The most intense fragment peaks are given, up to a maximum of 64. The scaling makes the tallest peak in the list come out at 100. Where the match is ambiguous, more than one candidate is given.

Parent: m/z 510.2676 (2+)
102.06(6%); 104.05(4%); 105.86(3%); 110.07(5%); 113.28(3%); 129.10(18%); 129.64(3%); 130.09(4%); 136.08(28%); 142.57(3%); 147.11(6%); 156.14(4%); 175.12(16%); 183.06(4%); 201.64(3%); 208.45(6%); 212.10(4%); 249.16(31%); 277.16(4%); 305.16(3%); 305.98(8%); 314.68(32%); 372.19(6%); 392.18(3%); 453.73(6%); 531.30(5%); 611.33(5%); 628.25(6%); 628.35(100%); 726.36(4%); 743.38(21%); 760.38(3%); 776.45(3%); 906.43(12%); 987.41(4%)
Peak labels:
mz,ion
136.08,immonium Y
175.12,y1
212.10,internal PN
249.16,a2
277.16,b2
314.68,y5^2
372.19,y6^2
392.18,b3
453.73,y7^2
531.30,y4
611.33,y5-NH3
628.35,y5
726.36,y6-NH3
743.38,y6
906.43,y7
Candidate: IYDPNKNR
Reliability: confident
Other candidates: none in contention
Formula: C44H70N14O14 | Monoisotopic mass: 1018.5196 Da | Precursor mass error: +1.0 ppm | Share of listed intensity explained: 74% | Bonds covered: 5 of 7 | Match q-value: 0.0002 | Protein match: Maltase-glucoamylase (MGAM, O43451) | Protein positions: 1054-1061 | Species: Homo sapiens

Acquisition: The material is from Homo sapiens. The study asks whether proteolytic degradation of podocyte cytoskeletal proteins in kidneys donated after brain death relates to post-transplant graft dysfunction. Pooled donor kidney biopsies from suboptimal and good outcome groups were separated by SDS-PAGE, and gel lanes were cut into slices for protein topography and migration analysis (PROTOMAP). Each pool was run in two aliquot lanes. Recorded for this sample: run type: fraction series; material: kidney cortex biopsy, pooled; fraction: gel slice 04. Digestion: trypsin. Which instrument? Q Exactive HF.